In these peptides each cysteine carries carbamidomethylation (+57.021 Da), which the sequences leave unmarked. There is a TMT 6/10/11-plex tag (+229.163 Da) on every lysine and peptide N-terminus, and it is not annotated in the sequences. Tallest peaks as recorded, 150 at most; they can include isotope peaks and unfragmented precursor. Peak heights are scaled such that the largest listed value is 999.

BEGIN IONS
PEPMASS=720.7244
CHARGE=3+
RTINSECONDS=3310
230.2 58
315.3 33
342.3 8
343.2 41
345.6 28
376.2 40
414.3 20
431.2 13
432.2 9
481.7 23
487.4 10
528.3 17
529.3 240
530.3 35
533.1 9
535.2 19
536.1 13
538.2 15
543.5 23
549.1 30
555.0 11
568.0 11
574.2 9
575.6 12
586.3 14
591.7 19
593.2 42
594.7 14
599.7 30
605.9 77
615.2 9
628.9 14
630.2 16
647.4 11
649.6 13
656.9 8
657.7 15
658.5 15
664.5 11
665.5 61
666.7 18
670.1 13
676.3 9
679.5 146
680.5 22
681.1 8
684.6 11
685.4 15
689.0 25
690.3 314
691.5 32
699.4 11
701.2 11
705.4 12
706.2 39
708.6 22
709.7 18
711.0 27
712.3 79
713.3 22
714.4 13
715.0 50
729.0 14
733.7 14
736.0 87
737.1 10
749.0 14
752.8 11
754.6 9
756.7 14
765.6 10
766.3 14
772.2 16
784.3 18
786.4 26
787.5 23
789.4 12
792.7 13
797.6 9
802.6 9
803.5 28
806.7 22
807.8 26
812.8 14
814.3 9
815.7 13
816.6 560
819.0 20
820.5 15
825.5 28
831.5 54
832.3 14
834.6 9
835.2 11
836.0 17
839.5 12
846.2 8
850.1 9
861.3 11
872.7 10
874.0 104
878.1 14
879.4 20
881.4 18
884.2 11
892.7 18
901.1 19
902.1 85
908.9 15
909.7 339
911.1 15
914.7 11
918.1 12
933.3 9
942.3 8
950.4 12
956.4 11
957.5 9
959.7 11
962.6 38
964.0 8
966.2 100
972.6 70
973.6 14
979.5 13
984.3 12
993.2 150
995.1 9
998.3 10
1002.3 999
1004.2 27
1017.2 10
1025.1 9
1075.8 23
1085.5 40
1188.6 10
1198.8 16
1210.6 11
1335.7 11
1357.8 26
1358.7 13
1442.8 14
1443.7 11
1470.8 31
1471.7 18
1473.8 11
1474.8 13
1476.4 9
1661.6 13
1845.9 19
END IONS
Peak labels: none made
Likeliest peptide: no peptide assigned
Measured neutral mass: 2159.151 Da

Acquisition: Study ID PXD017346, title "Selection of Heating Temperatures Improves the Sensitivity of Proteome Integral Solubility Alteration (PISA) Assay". The origin of the sample is Homo sapiens. Experimental condition: material: cell line lysate. Proteins were proteolysed with trypsin. Peptides were fragmented with CID and the spectra were recorded on Orbitrap Fusion. MS2 resolution: low (0.5 m/z tolerance).